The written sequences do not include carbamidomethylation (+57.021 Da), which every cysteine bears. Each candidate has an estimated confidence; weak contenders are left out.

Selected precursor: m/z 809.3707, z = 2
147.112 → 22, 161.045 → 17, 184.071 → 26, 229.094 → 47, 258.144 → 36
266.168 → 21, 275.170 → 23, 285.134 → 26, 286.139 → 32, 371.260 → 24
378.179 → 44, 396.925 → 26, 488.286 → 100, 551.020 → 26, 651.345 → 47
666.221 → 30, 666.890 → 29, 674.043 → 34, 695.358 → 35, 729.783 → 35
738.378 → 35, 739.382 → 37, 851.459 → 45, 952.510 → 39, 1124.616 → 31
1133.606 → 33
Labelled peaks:
147.112 → y1 +K
275.170 → y2 +Q
488.286 → y5 +GGV
651.345 → y6 +Y
738.378 → y7 +S
851.459 → y8 +L
952.510 → y9 +T
229.094 → b2 +NN
666.221 → b5 +CNY
258.144 → y2-NH3
Call: NNCNYTLSYGGVQK (confident)
PTMs: only the fixed ones
Precursor mass error: +1.0 ppm
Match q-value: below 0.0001
Neutral mass: 1616.727 Da
Residues the ladder does not order: C3-Y5, G10-V12

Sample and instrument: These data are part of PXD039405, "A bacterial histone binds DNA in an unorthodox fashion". The sample: organism: Bdellovibrio bacteriovorus; material: cells; extract: whole cell extract; method: Q Exactive, HCD, 120 min gradient. Protease: trypsin. MS/MS fragmentation: HCD.